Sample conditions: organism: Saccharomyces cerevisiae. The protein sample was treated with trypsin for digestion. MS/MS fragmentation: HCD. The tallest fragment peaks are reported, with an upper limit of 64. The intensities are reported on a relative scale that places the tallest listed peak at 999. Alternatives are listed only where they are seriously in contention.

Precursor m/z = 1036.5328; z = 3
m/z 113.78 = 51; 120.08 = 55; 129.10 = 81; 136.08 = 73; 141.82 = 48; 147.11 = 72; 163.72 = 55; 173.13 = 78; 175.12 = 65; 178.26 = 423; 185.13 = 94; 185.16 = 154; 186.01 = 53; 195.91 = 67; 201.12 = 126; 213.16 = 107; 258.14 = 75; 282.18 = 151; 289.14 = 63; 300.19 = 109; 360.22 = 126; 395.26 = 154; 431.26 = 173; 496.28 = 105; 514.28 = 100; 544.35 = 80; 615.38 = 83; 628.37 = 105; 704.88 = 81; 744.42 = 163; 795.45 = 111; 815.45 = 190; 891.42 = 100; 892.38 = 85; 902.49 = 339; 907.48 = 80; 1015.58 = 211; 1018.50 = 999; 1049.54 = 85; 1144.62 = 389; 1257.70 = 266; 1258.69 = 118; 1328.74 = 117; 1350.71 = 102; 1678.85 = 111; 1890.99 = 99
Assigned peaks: 147.11: y1; 360.22: y3; 431.26: y4; 544.35: y5; 615.38: y6; 744.42: y7; 815.45: y8; 902.49: y9; 1015.58: y10; 1144.62: y11; 1257.70: y12; 1328.74: y13; 213.16: b2; 300.19: b3; 129.10: y1-H2O; 282.18: b3-H2O; 395.26: b4-H2O; 185.16: a2; 173.13: internal-IS-CO; 185.13: internal-AI; 201.12: internal-IS; 120.08: imm. F; 136.08: imm. Y
Leading candidate: VISIVDVSYGGENGFNQAIELSAEALANVK, probable
Molecular formula: C137H219N35O47 | Mass error: -1.8 ppm | Bonds covered: 14 of 29 | Stretches of unproven order: V1-I2, I4-Q17, N28-V29